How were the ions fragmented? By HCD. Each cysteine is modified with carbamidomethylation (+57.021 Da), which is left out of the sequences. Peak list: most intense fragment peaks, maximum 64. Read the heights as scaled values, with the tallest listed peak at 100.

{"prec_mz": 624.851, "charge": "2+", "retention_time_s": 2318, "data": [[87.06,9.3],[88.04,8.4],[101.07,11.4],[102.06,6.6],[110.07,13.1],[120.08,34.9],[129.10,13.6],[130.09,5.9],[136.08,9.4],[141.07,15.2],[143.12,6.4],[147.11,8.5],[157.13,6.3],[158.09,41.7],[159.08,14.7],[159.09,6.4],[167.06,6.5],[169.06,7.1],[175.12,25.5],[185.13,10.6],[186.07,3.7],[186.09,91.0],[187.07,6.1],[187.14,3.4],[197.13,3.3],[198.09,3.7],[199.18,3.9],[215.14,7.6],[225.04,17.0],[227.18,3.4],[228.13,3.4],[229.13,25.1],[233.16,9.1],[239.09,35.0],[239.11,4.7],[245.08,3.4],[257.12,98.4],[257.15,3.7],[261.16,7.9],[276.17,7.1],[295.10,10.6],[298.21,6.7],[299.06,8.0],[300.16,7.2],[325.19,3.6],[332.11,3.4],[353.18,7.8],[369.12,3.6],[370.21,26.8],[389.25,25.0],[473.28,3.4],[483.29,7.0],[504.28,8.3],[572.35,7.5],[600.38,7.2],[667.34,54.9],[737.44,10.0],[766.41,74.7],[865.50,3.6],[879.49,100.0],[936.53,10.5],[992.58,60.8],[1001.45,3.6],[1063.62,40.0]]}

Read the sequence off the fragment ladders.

A precursor at m/z 624.851 with charge 2+ means a neutral mass of 1247.687 Da.

Series: y; read from: C-terminus; start: water plus a proton (19.018):
y1 175.12: +156.10 = R
y2 276.17: +101.05 = T
y3 389.25: +113.08 = L/I
y4 504.28: +115.03 = D
y5 667.34: +163.06 = Y
y6 766.41: +99.07 = V
y7 879.49: +113.08 = L/I
y8 992.58: +113.09 = L/I
y9 1063.62: +71.04 = A
Step from the final y ion to the whole peptide (MH+): 185.07 = a mass that would fit A + N, or G + Q

Starting from a proton (1.007), the b series reads from the N-terminus:
b2 186.09: +185.08 = a mass that would fit A + N, or G + Q
b3 257.12: +71.03 = A
b4 370.21: +113.09 = L/I
b5 483.29: +113.08 = L/I

So far the sequence reads {185.08}ALLVYDLTR, with masses in place of the unread parts. Mass does not tell L from I, so L stands for either.

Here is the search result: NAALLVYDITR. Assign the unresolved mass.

185.08 Da is NA, whose residues add up to 185.080.
The whole peptide comes to 1247.687 Da, against 1247.687 measured.

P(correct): 0.99
Peak annotations: a1 87.06, Imm-D 88.04, Imm-Y 136.08, int(AL-CO) 157.13, a2 158.09, b2-NH3 169.06, y1 175.12, int(AL) 185.13, b2 186.09, int(IT-CO) 187.14, int(IT-H2O) 197.13, int(LL-CO) 199.18, int(IT) 215.14, int(LL) 227.18, a3 229.13, b3-H2O 239.11, b3 257.12, y2 276.17, int(ALL) 298.21, b4-NH3 353.18, b4 370.21, y3 389.25, b5 483.29, y4 504.28, y5 667.34, y6 766.41, y7 879.49, y8 992.58, y9 1063.62